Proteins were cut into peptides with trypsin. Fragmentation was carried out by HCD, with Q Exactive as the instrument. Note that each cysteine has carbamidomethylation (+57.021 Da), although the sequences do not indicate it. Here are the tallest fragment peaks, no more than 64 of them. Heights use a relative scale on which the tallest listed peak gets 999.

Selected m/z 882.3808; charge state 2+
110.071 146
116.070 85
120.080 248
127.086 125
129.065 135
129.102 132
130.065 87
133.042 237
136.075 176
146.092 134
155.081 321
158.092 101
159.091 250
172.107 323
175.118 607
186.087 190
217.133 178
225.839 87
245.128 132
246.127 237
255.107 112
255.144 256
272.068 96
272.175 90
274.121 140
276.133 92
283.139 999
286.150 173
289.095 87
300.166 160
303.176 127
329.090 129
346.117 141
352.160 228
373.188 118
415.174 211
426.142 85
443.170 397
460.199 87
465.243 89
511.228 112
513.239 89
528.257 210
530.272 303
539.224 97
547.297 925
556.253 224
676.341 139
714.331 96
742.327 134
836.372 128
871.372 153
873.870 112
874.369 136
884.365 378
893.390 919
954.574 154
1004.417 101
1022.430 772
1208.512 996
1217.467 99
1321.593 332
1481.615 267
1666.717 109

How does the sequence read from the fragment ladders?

The precursor, m/z 882.3808 with charge state 2+, has neutral mass 1762.747 Da.

Here is the y series, read from the C-terminus and starting from water plus a proton (19.018):
y1 175.118: +156.100 = R
y2 303.176: +128.058 = Q
y4 547.297: +244.121 = a gap (could be F + P, or L/I + M, in either order)
y5 676.341: +129.044 = E
y6 836.372: +160.031 = C(+57.02)
y7 893.390: +57.018 = G
y8 1022.430: +129.040 = E
y9 1208.512: +186.082 = W
y10 1321.593: +113.081 = L/I
y11 1481.615: +160.022 = C(+57.02)
Difference between MH+ and the last y ion: 282.14 = unidentified residues

b series, N-terminal end first, starting from the mass of a proton (1.007):
b2 155.081: +154.074 = a gap (could be G + P, in either order)
b3 283.139: +128.058 = Q
b4 443.170: +160.031 = C(+57.02)
b5 556.253: +113.083 = L/I
b6 742.327: +186.074 = W
b7 871.372: +129.045 = E
b 1217.467: +346.095 = a gap (could be C(+57.02) + W, in either order)

Partial sequence: {154.074}QCLWEGCE{244.121}QR. Mass does not tell L from I, so L stands for either.

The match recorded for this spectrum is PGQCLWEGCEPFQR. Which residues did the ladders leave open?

154.074: PG, 154.074 by calculation
244.121: PF, 244.121 by calculation
Total: 1762.756 Da calculated, 1762.747 Da from the precursor.

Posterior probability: 0.99
What each peak is: 283.14 [b3], 1208.51 [y9], 547.30 [y4], 893.39 [y7], 1022.43 [y8], 175.12 [y1], 443.17 [b4], 1321.59 [y10], 155.08 [b2], 530.27 [y4-NH3], 1481.62 [y11], 255.14 [a3], 159.09 [W immonium], 120.08 [F immonium], 246.13 [internal CL-CO], 133.04 [C(cam) immonium], 556.25 [b5], 415.17 [a4], 528.26 [a5], 186.09 [internal GQ], 217.13 [internal PF-CO], 286.15 [y2-NH3], 871.37 [b7], 346.12 [internal GQC], 274.12 [internal CL], 676.34 [y5], 874.37 [parent-NH3²⁺ iso1], 742.33 [b6], 245.13 [internal PF], 836.37 [y6], 303.18 [y2], 127.09 [a2], 373.19 [internal PFQ], 873.87 [parent-NH3²⁺], 1666.72 [y13], 158.09 [y1-NH3], 1004.42 [y8-H2O], 1217.47 [b10], 539.22 [b5-NH3], 714.33 [a6], 276.13 [internal FQ], 289.10 [internal QC], 460.20 [internal CLW], 426.14 [b4-NH3]